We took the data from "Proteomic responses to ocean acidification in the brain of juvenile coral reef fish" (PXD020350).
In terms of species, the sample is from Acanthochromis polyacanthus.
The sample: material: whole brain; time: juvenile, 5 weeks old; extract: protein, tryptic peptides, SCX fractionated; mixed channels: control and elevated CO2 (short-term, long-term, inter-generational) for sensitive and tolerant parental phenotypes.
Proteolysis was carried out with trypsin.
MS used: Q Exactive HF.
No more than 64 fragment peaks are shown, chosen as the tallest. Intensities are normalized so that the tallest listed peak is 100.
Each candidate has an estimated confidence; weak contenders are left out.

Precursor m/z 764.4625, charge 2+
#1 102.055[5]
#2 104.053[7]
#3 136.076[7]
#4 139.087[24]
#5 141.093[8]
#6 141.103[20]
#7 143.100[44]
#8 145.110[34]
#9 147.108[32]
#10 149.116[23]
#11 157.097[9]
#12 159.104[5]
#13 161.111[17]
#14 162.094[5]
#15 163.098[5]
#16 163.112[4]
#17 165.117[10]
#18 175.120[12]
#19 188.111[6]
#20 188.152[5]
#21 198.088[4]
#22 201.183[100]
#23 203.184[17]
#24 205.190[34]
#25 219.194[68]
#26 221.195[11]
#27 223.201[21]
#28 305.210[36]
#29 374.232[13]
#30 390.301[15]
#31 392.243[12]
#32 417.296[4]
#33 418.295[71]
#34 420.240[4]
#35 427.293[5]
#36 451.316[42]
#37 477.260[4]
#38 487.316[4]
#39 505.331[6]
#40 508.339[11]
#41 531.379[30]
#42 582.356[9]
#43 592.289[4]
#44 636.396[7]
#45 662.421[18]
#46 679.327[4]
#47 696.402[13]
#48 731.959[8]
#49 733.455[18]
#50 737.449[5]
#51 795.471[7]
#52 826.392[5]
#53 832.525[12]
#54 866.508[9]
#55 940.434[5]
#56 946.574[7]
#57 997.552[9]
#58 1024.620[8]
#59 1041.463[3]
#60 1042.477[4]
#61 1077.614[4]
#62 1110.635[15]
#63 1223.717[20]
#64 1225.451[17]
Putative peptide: [+304.2054]-ILMAVNMK[+304.2054]
Certainty: very high
Mods: an iTRAQ 8-plex tag on the N-terminus and an iTRAQ 8-plex tag on K8
Explained intensity: 32%
Bond coverage: 7 of 7
Protein match: Progesterone receptor membrane component 2 (A0A3Q1FIG9)
Position in protein: 94-101
Species: Acanthochromis polyacanthus
Precursor neutral mass: 1526.910 Da
Order taken from the database: none
Labelled peaks:
  104.053 imm(M)
  305.210 intact tag
  390.301 a(1)
  418.295 b(1)
  451.316 y(1)
  531.379 b(2)
  582.356 y(2)
  662.421 b(3)
  696.402 y(3)
  733.455 b(4)
  795.471 y(4)
  832.525 b(5)
  866.508 y(5)
  946.574 b(6)
  997.552 y(6)
  1077.614 b(7)
  1110.635 y(7)